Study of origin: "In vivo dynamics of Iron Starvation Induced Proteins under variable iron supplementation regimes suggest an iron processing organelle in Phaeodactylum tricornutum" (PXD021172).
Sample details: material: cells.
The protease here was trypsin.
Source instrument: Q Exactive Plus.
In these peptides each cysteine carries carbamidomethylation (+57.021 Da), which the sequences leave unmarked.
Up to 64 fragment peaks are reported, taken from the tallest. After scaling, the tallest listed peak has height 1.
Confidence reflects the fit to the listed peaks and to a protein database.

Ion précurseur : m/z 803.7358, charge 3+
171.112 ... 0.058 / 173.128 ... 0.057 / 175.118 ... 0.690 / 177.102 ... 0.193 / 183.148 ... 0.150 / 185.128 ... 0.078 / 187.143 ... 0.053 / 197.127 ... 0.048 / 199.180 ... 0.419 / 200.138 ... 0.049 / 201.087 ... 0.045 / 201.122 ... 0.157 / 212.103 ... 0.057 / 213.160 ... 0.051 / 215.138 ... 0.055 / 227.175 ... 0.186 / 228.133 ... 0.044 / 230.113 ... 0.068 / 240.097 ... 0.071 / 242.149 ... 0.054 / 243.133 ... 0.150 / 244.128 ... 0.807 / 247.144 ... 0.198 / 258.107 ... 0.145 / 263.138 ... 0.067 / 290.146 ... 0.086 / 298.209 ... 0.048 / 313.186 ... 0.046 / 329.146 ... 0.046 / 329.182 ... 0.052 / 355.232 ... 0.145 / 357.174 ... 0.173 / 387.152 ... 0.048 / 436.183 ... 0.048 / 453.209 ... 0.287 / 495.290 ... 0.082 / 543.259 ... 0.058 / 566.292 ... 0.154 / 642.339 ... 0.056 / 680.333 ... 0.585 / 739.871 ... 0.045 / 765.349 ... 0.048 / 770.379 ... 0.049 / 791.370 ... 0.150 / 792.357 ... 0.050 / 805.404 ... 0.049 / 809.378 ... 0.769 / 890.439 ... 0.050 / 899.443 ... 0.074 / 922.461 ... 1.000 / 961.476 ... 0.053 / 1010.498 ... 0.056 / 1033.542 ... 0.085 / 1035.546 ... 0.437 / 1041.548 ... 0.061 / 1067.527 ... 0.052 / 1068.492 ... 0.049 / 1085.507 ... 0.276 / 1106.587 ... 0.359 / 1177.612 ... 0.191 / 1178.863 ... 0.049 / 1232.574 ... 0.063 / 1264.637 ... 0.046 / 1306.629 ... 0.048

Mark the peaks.
922.46,y7+
809.38,y6+
175.12,y1+
680.33,y5+
1035.55,y8+
199.18,a2+
1106.59,y9+
453.21,y3+
1085.51,b10+
1177.61,y10+
227.18,b2+
357.17,internal-IEN
566.29,y4+
243.13,internal-IE
791.37,y6-H2O+
355.23,b3+
258.11,internal-EQ
290.15,y2+
495.29,b5-H2O+
185.13,internal-AL
899.44,b8+
240.10,internal-EQ-H2O
230.11,internal-EQ-CO
1232.57,b11+
642.34,b6+
215.14,internal-IE-CO
242.15,internal-IQ
329.18,internal-IQS
792.36,y6-NH3+
1068.49,b10-NH3+
200.14,internal-NI-CO
436.18,y3-NH3+
298.21,internal-ALI
387.15,internal-EQE
329.15,internal-AEQ
201.09,internal-AE
228.13,internal-NI

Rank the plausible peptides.
LIQSAEQEEGFAALIENIYDR
Estimated confidence: confident

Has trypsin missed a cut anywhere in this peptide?
No missed sites.

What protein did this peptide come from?
Protein-serine/threonine kinase (PHATRDRAFT_50961, B7G0X2), residues 74 to 94.